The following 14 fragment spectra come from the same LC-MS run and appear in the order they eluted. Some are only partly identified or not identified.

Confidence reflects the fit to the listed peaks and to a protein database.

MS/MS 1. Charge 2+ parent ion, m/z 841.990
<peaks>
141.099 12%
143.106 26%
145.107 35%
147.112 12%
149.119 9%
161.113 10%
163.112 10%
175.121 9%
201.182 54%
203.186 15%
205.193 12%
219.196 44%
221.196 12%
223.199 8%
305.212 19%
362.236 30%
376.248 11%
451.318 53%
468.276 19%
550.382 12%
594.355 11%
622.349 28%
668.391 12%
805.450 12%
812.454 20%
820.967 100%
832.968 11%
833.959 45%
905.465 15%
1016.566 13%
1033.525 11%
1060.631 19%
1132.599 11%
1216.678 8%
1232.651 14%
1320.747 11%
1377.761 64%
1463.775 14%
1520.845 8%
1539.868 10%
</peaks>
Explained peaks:
ion	m/z
y1 +K(itraq8)	451.32
y2 +V	550.38
y7	1060.63
y9 +PY	1320.75
b1 +(itraq8)-G	362.24
b3 +PY	622.35
b6 +PAD	905.47
b7 +Q	1033.53
b8 +V	1132.60
a3	594.36
whole tag	305.21
Likeliest peptide: (itraq8)-GPYPADQVVK(itraq8) isolated at M+1
Confidence: 99%
PTMs: an iTRAQ 8-plex tag on the N-terminus and an iTRAQ 8-plex tag on K10 | Chemical formula: C63[13C]14H124N18[15N]2O21 | Explained intensity: 26%

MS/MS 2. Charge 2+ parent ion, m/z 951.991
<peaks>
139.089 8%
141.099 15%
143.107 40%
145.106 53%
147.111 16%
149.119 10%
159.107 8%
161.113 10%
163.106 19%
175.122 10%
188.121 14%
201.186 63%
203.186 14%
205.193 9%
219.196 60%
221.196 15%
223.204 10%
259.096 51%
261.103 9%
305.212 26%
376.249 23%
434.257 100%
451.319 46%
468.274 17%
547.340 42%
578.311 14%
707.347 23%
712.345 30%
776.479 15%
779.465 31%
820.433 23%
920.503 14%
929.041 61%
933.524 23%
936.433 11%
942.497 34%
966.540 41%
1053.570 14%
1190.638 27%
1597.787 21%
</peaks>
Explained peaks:
ion	m/z
y1 +R	175.12
y9	966.54
y10 +S	1053.57
y11 +H	1190.64
b1 +(itraq8)-E	434.26
b3 +YD	712.35
b5 +HS	936.43
parent-H2O^2	942.50
whole tag	305.21
Likeliest peptide: (itraq8)-EYDHSPPANLLEGR isolated at M+1
Confidence: 80%
Lower-ranked matches: other (prob. 20%)

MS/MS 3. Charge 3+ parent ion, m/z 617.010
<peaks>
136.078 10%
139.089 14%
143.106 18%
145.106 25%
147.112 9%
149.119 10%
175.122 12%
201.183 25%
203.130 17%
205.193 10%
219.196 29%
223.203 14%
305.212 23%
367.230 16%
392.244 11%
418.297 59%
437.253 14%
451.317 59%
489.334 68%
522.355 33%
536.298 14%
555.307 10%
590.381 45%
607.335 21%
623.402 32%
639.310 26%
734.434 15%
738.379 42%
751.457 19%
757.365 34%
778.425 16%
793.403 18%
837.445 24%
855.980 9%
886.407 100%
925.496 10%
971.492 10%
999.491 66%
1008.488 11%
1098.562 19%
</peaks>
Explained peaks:
ion	m/z
y1 +K(itraq8)	451.32
y2 +A	522.36
y3 +T	623.40
y4 +Q	751.46
b1 +(itraq8)-S	392.24
b2 +Y	555.31
b4 +SD	757.37
b5 +E	886.41
b6 +L	999.49
b7 +V	1098.56
y4-NH3	734.43
y4-H2O^2	367.23
a6	971.49
whole tag	305.21
Likeliest peptide: (itraq8)-SYSDELVQTAK(itraq8)
Confidence: 99%
PTMs: an iTRAQ 8-plex tag on the N-terminus and an iTRAQ 8-plex tag on K11 | Chemical formula: C67[13C]14H133N19[15N]2O27 | Explained intensity: 44%

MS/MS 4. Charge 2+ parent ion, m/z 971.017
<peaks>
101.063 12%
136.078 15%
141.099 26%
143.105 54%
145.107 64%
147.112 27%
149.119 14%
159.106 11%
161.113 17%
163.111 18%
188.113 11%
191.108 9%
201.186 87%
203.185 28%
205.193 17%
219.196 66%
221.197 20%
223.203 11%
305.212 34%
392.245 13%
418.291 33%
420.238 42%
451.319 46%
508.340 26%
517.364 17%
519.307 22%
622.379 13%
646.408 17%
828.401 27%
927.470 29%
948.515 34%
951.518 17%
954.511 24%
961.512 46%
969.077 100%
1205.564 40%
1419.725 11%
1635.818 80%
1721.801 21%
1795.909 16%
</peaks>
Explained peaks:
ion	m/z
y1 +K(itraq8)	451.32
y2 +G	508.34
y3 +N	622.38
y10	1419.73
b1 +(itraq8)-S	392.25
b5	828.40
b6 +V	927.47
b8 +YD	1205.56
parent-H2O^2	961.51
imm. Y	136.08
whole tag	305.21
Likeliest peptide: (itraq8)-SEGSYVYDINGK(itraq8) isolated at M+1
Confidence: 99%
PTMs: an iTRAQ 8-plex tag on the N-terminus and an iTRAQ 8-plex tag on K12 | Chemical formula: C72[13C]14H134N20[15N]2O28 | Explained intensity: 25%

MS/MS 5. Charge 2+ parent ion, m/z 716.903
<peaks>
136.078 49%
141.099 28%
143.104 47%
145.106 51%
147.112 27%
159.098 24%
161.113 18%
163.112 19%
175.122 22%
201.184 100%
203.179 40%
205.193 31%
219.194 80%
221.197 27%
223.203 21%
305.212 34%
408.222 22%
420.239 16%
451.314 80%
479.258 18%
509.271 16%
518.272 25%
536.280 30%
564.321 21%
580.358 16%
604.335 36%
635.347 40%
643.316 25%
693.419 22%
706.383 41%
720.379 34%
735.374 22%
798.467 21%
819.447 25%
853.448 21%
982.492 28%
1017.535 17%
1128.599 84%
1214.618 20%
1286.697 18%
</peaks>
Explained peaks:
ion	m/z
y1 +K(itraq8)	451.31
y2 +E	580.36
y4 +AF	798.47
b1 +(itraq8)-C	408.22
b2 +A	479.26
b3 +G	536.28
b4 +V	635.35
b5 +A	706.38
b6 +F	853.45
b7 +E	982.49
b3-H2O	518.27
whole tag	305.21
Likeliest peptide: (itraq8)-CAGVAFEK(itraq8)
Confidence: 99%
PTMs: an iTRAQ 8-plex tag on the N-terminus and an iTRAQ 8-plex tag on K8 | Chemical formula: C50[13C]14H105N15[15N]2O17S | Explained intensity: 29%

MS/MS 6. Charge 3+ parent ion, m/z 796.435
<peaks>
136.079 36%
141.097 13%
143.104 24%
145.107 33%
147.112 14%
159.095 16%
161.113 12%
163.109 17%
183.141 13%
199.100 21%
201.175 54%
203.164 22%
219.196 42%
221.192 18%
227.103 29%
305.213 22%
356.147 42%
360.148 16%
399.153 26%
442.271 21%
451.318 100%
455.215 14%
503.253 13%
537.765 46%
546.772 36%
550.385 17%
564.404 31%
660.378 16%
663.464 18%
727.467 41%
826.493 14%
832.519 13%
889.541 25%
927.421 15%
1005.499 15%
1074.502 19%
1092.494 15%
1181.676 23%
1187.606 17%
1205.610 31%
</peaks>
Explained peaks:
ion	m/z
y1 +K(itraq8)	451.32
y2 +L	564.40
y3 +Y	727.47
y7	1181.68
b1 +(itraq8)-H	442.27
b6	1005.50
b6^2	503.25
b7^2 +S	546.77
b8 +L	1205.61
b7-H2O^2	537.77
b8-H2O	1187.61
internal PEE	356.15
internal PEEV	455.22
whole tag	305.21
Likeliest peptide: (itraq8)-HFETGESLPEEVYLK(itraq8) isolated at M+1
Confidence: 99%
PTMs: an iTRAQ 8-plex tag on the N-terminus and an iTRAQ 8-plex tag on K15 | Chemical formula: C95[13C]14H168N24[15N]2O33 | Explained intensity: 45%

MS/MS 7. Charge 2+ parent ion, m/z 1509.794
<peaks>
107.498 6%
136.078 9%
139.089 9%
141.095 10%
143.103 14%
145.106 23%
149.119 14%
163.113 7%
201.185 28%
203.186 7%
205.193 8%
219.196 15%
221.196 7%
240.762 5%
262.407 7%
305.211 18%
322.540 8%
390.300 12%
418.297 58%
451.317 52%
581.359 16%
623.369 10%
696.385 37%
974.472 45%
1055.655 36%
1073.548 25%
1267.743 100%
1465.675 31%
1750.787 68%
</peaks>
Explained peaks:
ion	m/z
y1 +K(itraq8)	451.32
y3 +GD	623.37
y4 +K(itraq8)	1055.66
y6 +PD	1267.74
b1 +(itraq8)-I	418.30
b2 +Y	581.36
b3 +D	696.39
b5 +YD	974.47
b6 +V	1073.55
b9 +YND	1465.68
b12 +LGD	1750.79
a1	390.30
imm. Y	136.08
whole tag	305.21
Likeliest peptide: (itraq8)-IYDYDVYNDLGDPDK(itraq8)GDK(itraq8) isolated at M+1
Confidence: 90%
PTMs: an iTRAQ 8-plex tag on the N-terminus, an iTRAQ 8-plex tag on K15 and an iTRAQ 8-plex tag on K18 | Chemical formula: C114[13C]21H205N30[15N]3O44 | Explained intensity: 75%

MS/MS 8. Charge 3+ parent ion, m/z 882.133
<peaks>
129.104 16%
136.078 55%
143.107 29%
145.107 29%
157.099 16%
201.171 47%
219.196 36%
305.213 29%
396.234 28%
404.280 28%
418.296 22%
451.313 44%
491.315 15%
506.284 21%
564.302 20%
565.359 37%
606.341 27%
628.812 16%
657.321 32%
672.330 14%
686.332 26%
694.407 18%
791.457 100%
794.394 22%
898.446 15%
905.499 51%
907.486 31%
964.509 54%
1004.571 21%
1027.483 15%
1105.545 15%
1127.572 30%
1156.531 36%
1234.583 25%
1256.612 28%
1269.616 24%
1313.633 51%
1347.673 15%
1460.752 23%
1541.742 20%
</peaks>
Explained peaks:
ion	m/z
y1 +K(itraq8)	451.31
y3 +GG	565.36
y4 +E	694.41
y5 +P	791.46
y5^2	396.23
y6 +N	905.50
y7 +V	1004.57
b2 +(itraq8)-SV	491.32
b3 +N(deam)	606.34
b5 +GM	794.39
b6 +L	907.49
b7 +G	964.51
b8 +Y	1127.57
b9 +E	1256.61
b10 +G	1313.63
b12 +VE	1541.74
internal GV	157.10
imm. Y	136.08
whole tag	305.21
Likeliest peptide: (itraq8)-SVN(deam)GMLGYEGVEVVNPEGGK(itraq8)
Confidence: 98%
PTMs: an iTRAQ 8-plex tag on the N-terminus, deamidation on N3 and an iTRAQ 8-plex tag on K20 | Chemical formula: C101[13C]14H186N28[15N]2O38S | Explained intensity: 57%

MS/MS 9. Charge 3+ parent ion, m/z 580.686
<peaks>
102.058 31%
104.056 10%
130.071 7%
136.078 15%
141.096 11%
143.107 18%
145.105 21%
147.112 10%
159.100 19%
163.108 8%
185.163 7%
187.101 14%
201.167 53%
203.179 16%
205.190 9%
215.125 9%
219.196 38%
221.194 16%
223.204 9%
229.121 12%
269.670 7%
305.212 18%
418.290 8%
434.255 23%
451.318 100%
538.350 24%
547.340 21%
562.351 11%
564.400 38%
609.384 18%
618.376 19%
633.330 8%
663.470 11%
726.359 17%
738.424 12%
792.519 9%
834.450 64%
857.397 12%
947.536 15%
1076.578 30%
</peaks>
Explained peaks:
ion	m/z
y1 +K(itraq8)	451.32
y2 +L	564.40
y3 +V	663.47
y4 +E	792.52
b1 +(itraq8)-E	434.26
b2 +L	547.34
b3 +A	618.38
b5 +TD	834.45
b6 +I	947.54
b7 +E	1076.58
whole tag	305.21
Likeliest peptide: (itraq8)-ELATDIEVLK(itraq8) isolated at M+1
Confidence: 99%
PTMs: an iTRAQ 8-plex tag on the N-terminus and an iTRAQ 8-plex tag on K10 | Chemical formula: C64[13C]14H135N17[15N]2O24 | Explained intensity: 44%

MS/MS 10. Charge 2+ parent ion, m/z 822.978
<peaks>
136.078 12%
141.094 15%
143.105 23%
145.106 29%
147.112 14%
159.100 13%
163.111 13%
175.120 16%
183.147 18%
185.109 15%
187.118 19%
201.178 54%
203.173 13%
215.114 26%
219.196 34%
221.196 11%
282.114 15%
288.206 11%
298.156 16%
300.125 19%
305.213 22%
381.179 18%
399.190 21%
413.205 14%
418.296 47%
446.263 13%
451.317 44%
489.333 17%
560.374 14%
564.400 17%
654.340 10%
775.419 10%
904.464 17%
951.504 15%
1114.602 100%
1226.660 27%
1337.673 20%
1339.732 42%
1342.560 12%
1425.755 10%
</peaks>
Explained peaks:
ion	m/z
y1 +K(itraq8)	451.32
y2 +L	564.40
y8	1226.66
b1 +(itraq8)-I	418.30
b2 +A	489.33
b3 +A	560.37
b6 +FED	951.50
whole tag	305.21
Likeliest peptide: (itraq8)-IAAFEDELK(itraq8) isolated at M+1
Confidence: 99%
PTMs: an iTRAQ 8-plex tag on the N-terminus and an iTRAQ 8-plex tag on K9 | Chemical formula: C61[13C]14H122N16[15N]2O22 | Explained intensity: 23%

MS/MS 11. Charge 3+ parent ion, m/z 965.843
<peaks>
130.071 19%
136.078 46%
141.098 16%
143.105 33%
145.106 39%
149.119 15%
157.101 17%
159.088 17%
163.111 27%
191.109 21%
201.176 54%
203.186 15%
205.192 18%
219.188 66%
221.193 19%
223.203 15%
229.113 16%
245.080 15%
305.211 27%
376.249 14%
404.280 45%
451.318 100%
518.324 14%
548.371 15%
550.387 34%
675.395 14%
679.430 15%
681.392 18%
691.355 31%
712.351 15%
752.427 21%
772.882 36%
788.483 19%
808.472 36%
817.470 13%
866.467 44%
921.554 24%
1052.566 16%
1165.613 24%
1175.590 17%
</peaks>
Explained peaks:
ion	m/z
y1 +K(itraq8)	451.32
y2 +V	550.39
y3 +E	679.43
y4 +E	808.47
y5 +I	921.55
b1 +(itraq8)-V	404.28
b2 +N	518.32
b3 +Y	681.39
b4 +A	752.43
b5 +N	866.47
b7 +VS	1052.57
whole tag	305.21
Likeliest peptide: (itraq8)-VNYANVSTNNYALDEIEEVK(itraq8) isolated at M+2
Confidence: 99%
PTMs: an iTRAQ 8-plex tag on the N-terminus and an iTRAQ 8-plex tag on K20 | Chemical formula: C113[13C]14H201N31[15N]2O43 | Explained intensity: 37%

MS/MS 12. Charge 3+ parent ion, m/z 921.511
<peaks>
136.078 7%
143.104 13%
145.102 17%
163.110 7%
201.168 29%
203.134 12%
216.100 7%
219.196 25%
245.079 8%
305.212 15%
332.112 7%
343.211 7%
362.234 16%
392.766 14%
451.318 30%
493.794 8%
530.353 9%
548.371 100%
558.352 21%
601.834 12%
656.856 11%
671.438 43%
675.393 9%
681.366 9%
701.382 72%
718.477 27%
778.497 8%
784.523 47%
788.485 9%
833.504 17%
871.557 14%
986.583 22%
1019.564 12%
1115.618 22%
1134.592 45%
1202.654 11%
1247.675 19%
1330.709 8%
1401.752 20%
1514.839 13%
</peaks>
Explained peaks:
ion	m/z
y1 +K(itraq8)	451.32
y2 +P	548.37
y4 +GL	718.48
y5 +N(deam)	833.50
y7 +GE	1019.56
b1 +(itraq8)-G	362.23
b3 +PV	558.35
b4 +L	671.44
b5 +L	784.52
b6 +S	871.56
b7 +D	986.58
b8 +E	1115.62
b9 +S	1202.65
b10 +Q	1330.71
b11 +A	1401.75
b12 +L	1514.84
internal SQ	216.10
whole tag	305.21
Likeliest peptide: (itraq8)-GPVLLSDESQALLNGEN(deam)GLPK(itraq8) isolated at M+2
Confidence: 90%
PTMs: an iTRAQ 8-plex tag on the N-terminus, deamidation on N17 and an iTRAQ 8-plex tag on K21 | Chemical formula: C107[13C]14H202N30[15N]2O40 | Explained intensity: 56%

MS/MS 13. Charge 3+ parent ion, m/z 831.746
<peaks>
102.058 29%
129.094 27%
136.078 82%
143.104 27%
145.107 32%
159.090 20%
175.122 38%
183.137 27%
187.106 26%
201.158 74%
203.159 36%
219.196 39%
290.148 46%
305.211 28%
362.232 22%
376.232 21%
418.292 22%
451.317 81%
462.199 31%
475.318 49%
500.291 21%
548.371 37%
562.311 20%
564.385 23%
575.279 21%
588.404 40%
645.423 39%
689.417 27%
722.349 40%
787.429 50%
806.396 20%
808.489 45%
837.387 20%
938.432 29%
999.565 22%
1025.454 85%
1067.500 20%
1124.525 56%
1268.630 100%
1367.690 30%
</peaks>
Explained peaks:
ion	m/z
y1 +R	175.12
y2 +N(deam)	290.15
y4 +GD	462.20
y5 +I	575.28
y6 +F	722.35
y7 +D	837.39
y8 +T	938.43
y9 +S	1025.45
y10 +V	1124.53
b1 +(itraq8)-G	362.23
b2 +I	475.32
b3 +L	588.40
b4 +G	645.42
b5 +Y	808.49
b9	1268.63
b10 +V	1367.69
internal VS	187.11
imm. Y	136.08
whole tag	305.21
Likeliest peptide: (itraq8)-GILGYTEDDVVSTDFIGDN(deam)R isolated at M+2
Confidence: 85%
Lower-ranked matches: other (prob. 15%)
PTMs: an iTRAQ 8-plex tag on the N-terminus and deamidation on N19 | Chemical formula: C101[13C]7H167N26[15N]O40 | Explained intensity: 55%

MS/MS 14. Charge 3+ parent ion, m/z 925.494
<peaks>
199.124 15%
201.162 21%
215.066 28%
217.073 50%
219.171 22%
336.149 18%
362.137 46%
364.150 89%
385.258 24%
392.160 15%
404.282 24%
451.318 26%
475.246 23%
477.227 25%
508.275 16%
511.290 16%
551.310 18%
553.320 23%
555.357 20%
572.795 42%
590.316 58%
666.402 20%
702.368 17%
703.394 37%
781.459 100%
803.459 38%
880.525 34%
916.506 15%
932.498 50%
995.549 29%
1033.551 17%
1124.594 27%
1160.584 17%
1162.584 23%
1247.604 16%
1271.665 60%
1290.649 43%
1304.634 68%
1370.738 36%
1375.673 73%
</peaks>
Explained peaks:
ion	m/z
y3 +PIR	385.26
y5 +GL	555.36
y7 +PE	781.46
y8 +V	880.53
y9 +D	995.55
y10 +E	1124.59
y11 +F	1271.67
y12 +V	1370.74
b1 +(itraq8)-V	404.28
b5	803.46
b6 +E	932.50
b7 +T	1033.55
b8 +E	1162.58
b9 +Q	1290.65
y6-H2O	666.40
Likeliest peptide: (itraq8)-VANDVETEQIVFEDVPEGLPIR isolated at M+1
Confidence: 99%
PTMs: an iTRAQ 8-plex tag on the N-terminus | Chemical formula: C116[13C]7H197N30[15N]O41 | Explained intensity: 40%

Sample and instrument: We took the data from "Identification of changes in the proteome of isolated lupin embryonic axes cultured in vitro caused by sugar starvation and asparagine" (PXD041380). The study covers Lupinus albus and Lupinus mutabilis. The sample: material: embryonic axes; time: 96 h in vitro culture; medium: Heller medium. Digest: trypsin. Source instrument: Q Exactive.